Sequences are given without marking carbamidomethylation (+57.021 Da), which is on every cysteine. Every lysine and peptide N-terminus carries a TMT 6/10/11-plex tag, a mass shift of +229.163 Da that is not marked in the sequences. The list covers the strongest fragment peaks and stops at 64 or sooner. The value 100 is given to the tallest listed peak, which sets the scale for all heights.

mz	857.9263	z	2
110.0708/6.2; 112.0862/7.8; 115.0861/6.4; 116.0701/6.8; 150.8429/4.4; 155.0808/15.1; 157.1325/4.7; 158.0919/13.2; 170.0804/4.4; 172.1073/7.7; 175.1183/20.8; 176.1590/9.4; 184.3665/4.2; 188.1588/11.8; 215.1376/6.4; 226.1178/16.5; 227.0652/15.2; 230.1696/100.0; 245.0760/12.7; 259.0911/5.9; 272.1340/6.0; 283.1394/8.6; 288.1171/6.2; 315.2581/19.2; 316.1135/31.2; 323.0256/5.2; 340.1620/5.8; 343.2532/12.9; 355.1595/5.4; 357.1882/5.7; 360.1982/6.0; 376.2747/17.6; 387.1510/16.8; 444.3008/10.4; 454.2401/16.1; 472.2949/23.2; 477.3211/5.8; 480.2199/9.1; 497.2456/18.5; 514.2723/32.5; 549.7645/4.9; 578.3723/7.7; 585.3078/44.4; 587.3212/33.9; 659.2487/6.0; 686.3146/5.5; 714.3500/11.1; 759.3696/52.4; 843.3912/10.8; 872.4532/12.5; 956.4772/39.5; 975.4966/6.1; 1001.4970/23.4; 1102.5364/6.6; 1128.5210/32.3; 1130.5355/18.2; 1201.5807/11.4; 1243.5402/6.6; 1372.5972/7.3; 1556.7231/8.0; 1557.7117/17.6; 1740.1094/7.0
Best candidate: LEDGDIEEAPGAGGR, 99%
Modified residues: only the fixed ones
Protein's organism: Homo sapiens
Observed mass: 1713.838 Da
Order not shown by the fragments: G4-D5, P10-G11, A12-G14
Annotation:
  112.0862 imm. R-NH3
  155.0808 int. PG
  158.0919 y1-NH3
  175.1183 y1
  226.1178 int. APG
  227.0652 int. ED-H2O
  230.1696 whole tag
  245.0760 int. ED
  259.0911 int. EE
  272.1340 y3-NH3
  283.1394 int. PGAG
  315.2581 a1
  340.1620 int. PGAGG
  343.2532 b1
  355.1595 int. EAPG
  360.1982 y4
  444.3008 a2
  472.2949 b2
  497.2456 y6-NH3
  514.2723 y6
  585.3078 y7
  587.3212 b3
  714.3500 y8
  759.3696 b5
  843.3912 y9
  872.4532 b6
  956.4772 y10
  1001.4970 b7
  1102.5364 a8
  1128.5210 y12
  1130.5355 b8
  1201.5807 b9
  1243.5402 y13
  1372.5972 y14

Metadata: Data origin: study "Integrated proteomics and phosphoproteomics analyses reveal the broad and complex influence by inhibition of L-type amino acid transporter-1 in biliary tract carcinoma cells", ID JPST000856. The sample comes from Homo sapiens. The proteins underwent trypsin digestion. Which instrument? Q Exactive.